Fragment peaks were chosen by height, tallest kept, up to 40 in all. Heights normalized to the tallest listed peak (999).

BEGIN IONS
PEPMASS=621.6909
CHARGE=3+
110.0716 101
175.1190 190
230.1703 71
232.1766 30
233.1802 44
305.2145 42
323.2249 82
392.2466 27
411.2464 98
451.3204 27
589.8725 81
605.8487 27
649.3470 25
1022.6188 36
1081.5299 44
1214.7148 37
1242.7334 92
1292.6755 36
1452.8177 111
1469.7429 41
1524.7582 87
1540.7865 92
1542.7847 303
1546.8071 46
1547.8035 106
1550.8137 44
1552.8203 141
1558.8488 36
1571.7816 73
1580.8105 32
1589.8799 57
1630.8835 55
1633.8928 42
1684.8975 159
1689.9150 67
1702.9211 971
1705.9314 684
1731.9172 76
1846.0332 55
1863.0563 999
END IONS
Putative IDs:
1) [TMTpro]-SQEEK[TMTpro]LEHVR [0.90]
PTMs: a TMTpro tag on the N-terminus and a TMTpro tag on K5; Chemical formula: C68[13C]14H137N19[15N]4O25; Calculated mass: 1862.0507 Da; Error: +0.1 ppm; Matched intensity: 32%; Bond coverage: 6 of 9; Measured neutral mass: 1862.051 Da; Order not fixed by the main ion series: Q2-E3, E4-K5, L6-E7
Peak identities: 175.1190 (y1), 411.2464 (y3), 1214.7148 (y7), 392.2466 (b1), 649.3470 (b3), 605.8487 (b5++), 1452.8177 (b7), 1589.8799 (b8), 1863.0563 (prec), 110.0716 (H immonium), 305.2145 (whole tag)

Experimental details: The origin of the sample is Python bivittatus. Sample details: material: heart ventricle tissue; mixed: pooled feeding timepoints (TMT multiplex). Digest: trypsin. Instrument of acquisition: Q Exactive HF-X. Note that fragments of known charge are reported as if singly charged.